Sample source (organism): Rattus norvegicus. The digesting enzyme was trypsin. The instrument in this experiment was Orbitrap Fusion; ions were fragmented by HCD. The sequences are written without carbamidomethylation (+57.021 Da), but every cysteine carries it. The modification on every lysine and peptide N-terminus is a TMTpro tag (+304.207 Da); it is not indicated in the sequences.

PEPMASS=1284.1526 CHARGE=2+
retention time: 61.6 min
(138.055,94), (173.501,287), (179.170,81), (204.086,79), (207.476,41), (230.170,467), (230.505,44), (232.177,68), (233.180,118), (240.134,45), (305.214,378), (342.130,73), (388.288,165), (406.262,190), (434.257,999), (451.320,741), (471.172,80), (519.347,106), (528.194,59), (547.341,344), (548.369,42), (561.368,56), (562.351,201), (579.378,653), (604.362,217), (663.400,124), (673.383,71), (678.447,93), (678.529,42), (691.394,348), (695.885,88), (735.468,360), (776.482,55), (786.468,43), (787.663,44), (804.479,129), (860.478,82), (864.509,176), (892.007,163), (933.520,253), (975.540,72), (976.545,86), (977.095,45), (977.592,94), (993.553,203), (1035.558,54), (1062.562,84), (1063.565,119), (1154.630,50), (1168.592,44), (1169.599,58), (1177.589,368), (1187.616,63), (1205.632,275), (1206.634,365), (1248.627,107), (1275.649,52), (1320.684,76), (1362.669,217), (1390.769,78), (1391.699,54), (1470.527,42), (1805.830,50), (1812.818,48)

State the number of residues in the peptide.
18 residues in total.

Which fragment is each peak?
y1 +K 451.32
y2 +Q 579.38
y3 +V 678.45
y4 +G 735.47
y5 +E 864.51
y6 +E 993.55
y8 +PD 1205.63
b1 +E 434.26
b2 +L 547.34
b3 +G 604.36
b4 +S 691.39
b5 +L 804.48
b6 +E 933.52
b7 +E 1062.56
b8 +D 1177.59
b9 +A 1248.63
b10 +N 1362.67
y2-H2O 561.37
y2-NH3 562.35
y6-H2O 975.54
y8-H2O 1187.62
b4-H2O 673.38
b5-H2O 786.47
a1 406.26
a2 519.35
a4 663.40
a5 776.48
p-NH3(2+) 1275.65
PDE internal 342.13
PDEE internal 471.17
PDEEG internal 528.19
intact tag 305.21
y6-H2O iso1 976.55
y8 iso1 1206.63

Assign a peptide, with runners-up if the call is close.
ELGSLEEDANPDEEGVQK
ID confidence: 0.99

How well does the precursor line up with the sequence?
Against the calculated m/z of 1284.1521, the error is +0.4 ppm.

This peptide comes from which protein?
Protein canopy homolog 3 (Cnpy3, G3V828), residues 332 to 349.

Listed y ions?
y1, y2, y3, y4, y5, y6 and y8.